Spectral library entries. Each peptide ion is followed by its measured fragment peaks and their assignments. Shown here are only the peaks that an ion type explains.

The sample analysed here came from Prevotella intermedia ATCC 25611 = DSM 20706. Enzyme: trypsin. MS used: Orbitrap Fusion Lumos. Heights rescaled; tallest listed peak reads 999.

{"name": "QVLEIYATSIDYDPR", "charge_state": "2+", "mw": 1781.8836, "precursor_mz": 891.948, "mz_array": [101.071,112.087,136.075,175.118,200.139,210.123,211.107,213.159,215.139,228.134,229.118,243.133,254.161,255.145,272.171,277.154,323.208,324.191,341.217,342.203,356.217,452.250,453.235,470.260,550.262,565.333,583.346,665.284,778.377,865.404,966.453,1019.483,1037.488,1182.551,1200.554,1313.632,1442.672,1443.676,1555.765], "intensity_array": [17,11,35,88,143,38,17,18,23,110,11,97,16,36,999,15,30,76,44,17,24,76,53,64,28,11,18,16,19,38,64,12,91,12,119,41,28,33,41], "assignment": ["a1","imm R-NH3","imm Y","y1","a2","b2-H2O","b2-NH3","internal VL","internal LE-CO","b2","internal ID","internal LE","y2-H2O","y2-NH3","y2","internal IY","b3-H2O","b3-NH3","b3","internal VLE","internal LEI","b4-H2O","b4-NH3","b4","y4","b5-H2O","b5","y5","y6","y7","y8","y9-H2O","y9","y10-H2O","y10","y11","y12","y12 iso1","y13"]}
Estimated confidence: very strong, 99%

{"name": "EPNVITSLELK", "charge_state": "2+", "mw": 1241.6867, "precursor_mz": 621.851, "mz_array": [86.096,129.102,130.086,147.113,199.108,209.092,260.197,323.135,389.238,422.203,589.354,690.403,803.488,902.555,1016.591], "intensity_array": [218,207,107,108,148,221,205,918,193,337,238,999,909,217,155], "assignment": ["imm L/I","y1-H2O","y1-NH3","y1","a2","b2-H2O","y2","b3-H2O","y3","b4-H2O","y5","y6","y7","y8","y9"]}
Estimated confidence: very strong, 99%

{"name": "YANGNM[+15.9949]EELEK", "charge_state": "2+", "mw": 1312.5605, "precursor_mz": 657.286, "mz_array": [102.055,129.102,130.086,136.075,147.113,172.071,186.087,207.113,235.108,243.110,258.145,276.155,277.085,286.114,349.151,372.174,389.240,500.272,503.189,518.283,531.725,540.237,566.751,625.289,629.316,647.325,648.775,730.362,794.360,844.406,901.426,908.403,948.404,965.424,1015.470,1062.442,1079.468,1086.507,1133.479,1150.504], "intensity_array": [13,103,65,999,163,30,35,681,328,14,101,117,25,21,38,13,139,22,13,92,27,47,22,13,35,93,20,60,111,42,139,71,23,246,196,71,290,78,65,113], "assignment": ["imm E","y1-H2O","y1-NH3","imm Y","y1","internal NG","internal AN","a2","b2","internal ANG","y2-H2O","y2","internal M[+15.9949]E","internal NGN","b3","internal EEL","y3","y4-H2O","b5-NH3","y4","y9-NH3^2","y9^2","y10-H2O^2","prec-CH4SO^2","y5-H2O","y5","prec-NH3^2","y6-CH4SO","y6","y7-CH4SO","y8-CH4SO","y7","y8-NH3","y8","y9-CH4SO","y9-NH3","y9","y10-CH4SO","y10-NH3","y10"]}
Estimated confidence: very strong, 99%

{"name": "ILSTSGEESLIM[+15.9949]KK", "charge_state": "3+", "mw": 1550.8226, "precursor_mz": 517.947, "mz_array": [102.055,129.102,130.086,147.112,199.180,227.174,422.244,535.327,537.295,569.296,569.795,619.819,648.406,663.334,671.445,735.442,864.486,1073.578,1074.583,1137.585,1138.587], "intensity_array": [89,773,134,181,999,197,178,138,104,230,325,170,119,145,120,252,165,157,167,183,255], "assignment": ["imm E","y1-H2O","y1-NH3","y1","a2","b2","y3","y4","y10-CH4SO^2","y10^2","y10^2 iso1","y11^2","y5","y12^2","y6-CH4SO","y6","y7","y10-CH4SO","y10-CH4SO iso1","y10","y10 iso1"]}
Estimated confidence: very strong, 99%

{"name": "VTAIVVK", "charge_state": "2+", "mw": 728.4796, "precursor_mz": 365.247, "mz_array": [72.080,74.060,84.080,86.096,129.102,130.086,145.097,147.113,157.133,173.092,173.128,183.112,185.128,201.123,213.159,228.170,246.181,268.163,284.197,286.176,345.249,357.250,385.245,458.332,529.371,630.419], "intensity_array": [999,70,155,346,182,123,56,297,109,177,385,141,189,93,60,46,330,49,237,367,211,67,216,88,219,191], "assignment": ["imm V","imm T","imm K-NH3","imm L/I","y1-H2O","y1-NH3","internal TA-CO","y1","internal AI-CO","internal TA","a2","b2-H2O","internal AI","b2","internal IV","y2-H2O","y2","internal TAI-H2O","internal AIV","internal TAI","y3","a4","b4","y4","y5","y6"]}
Estimated confidence: very strong, 99%